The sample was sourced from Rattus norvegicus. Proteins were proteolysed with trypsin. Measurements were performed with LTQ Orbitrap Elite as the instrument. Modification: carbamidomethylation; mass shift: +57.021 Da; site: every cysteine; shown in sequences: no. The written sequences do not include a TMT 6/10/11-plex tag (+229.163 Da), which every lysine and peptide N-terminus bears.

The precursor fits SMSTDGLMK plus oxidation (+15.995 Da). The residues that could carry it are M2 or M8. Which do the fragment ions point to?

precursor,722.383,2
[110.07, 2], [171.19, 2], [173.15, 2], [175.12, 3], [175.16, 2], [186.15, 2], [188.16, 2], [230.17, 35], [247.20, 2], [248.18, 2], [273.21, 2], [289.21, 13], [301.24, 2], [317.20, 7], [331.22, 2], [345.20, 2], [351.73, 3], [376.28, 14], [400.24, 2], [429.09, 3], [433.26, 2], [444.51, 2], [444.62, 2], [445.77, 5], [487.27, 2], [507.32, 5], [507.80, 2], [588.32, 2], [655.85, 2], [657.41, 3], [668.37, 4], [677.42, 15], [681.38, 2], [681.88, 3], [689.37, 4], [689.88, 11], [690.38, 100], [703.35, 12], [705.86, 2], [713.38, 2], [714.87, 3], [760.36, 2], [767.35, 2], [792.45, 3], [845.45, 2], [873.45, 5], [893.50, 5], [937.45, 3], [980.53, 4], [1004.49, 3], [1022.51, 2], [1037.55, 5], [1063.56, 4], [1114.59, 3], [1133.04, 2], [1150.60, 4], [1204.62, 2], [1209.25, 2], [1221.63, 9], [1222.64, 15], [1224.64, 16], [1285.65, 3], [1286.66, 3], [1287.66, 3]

Compatible with y2 at 507.32, y4 at 677.42 and y6 at 893.50: M2. Not compatible: M8. The modification is placed on M2, which gives SM(+15.99)STDGLMK.

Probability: 99%
Identified fragments:
ion	m/z
prec-CH4SO^2	690.38
intact tag	230.17
y4	677.42
y1	376.28
a1	289.21
b5-CH4SO	703.35
b1	317.20
y2	507.32
b7-CH4SO	873.45
y6	893.50
y8-CH4SO	1063.56
y7	980.53
y5	792.45
b8-CH4SO	1004.49
b7	937.45
b5	767.35
b3-CH4SO	487.27
prec-H2O^2	713.38
b4-CH4SO	588.32
b2-CH4SO	400.24